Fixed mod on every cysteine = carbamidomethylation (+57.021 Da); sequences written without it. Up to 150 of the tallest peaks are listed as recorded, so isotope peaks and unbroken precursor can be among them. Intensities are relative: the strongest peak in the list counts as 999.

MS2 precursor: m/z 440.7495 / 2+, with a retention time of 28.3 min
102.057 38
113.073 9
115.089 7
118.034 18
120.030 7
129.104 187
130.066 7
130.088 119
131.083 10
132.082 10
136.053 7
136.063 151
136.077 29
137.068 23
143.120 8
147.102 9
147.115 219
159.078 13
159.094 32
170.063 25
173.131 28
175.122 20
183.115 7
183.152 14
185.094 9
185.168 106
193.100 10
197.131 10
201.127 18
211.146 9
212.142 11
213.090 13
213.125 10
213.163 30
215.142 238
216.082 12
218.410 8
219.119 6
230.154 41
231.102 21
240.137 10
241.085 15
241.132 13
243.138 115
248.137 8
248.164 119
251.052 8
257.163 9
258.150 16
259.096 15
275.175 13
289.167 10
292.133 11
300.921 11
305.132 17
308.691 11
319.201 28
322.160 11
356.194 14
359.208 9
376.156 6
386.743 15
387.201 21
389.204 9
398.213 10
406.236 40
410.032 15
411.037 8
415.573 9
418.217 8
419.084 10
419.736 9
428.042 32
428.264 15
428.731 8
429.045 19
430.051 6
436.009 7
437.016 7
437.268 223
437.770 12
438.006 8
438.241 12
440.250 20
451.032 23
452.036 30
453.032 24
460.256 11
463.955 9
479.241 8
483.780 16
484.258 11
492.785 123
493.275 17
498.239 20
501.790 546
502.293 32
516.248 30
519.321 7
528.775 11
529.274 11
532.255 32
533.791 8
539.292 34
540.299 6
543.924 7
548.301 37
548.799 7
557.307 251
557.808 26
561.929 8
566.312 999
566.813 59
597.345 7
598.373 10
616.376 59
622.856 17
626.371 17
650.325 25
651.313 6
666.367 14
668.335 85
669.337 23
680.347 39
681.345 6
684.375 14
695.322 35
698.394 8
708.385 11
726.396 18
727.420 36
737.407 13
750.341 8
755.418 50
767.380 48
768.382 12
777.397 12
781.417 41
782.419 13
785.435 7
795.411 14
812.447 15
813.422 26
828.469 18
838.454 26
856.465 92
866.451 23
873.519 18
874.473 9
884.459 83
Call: VLETYQK [0.90]
PTMs: none; Molecular formula: C40H65N9O13; Share of listed intensity explained: 17%; Backbone bonds with an ion: 6 of 6; Protein: Replication restart protein PriA (priA, A0A1D2LDI7); Position in protein: 778-784; Neutral mass: 879.484 Da; Residues whose order the peaks leave open: none
Explained peaks: 102.06 is immonium E, 129.10 is y1-18, 130.09 is y1-17, 136.08 is immonium Y, 147.12 is y1, 185.17 is a2, 213.16 is b2, 257.16 is y2-18, 258.15 is y2-17, 275.18 is y2, 438.24 is y3, 539.29 is y4, 540.30 is y4 isotope, 650.33 is y5-18, 651.31 is y5-17, 668.34 is y5, 669.34 is y5 isotope, 781.42 is y6, 782.42 is y6 isotope

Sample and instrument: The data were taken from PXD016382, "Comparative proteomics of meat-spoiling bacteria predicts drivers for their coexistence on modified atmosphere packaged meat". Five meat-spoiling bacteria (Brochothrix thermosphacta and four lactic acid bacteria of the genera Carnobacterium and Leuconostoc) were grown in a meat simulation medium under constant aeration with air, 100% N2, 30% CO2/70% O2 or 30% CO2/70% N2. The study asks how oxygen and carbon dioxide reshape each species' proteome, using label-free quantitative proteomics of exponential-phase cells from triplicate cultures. Conditions of this sample: material: bacterial cells; medium: meat simulation medium; time: exponential growth phase. Proteins were subjected to digestion with trypsin. Which instrument and fragmentation? Q Exactive HF-X and HCD.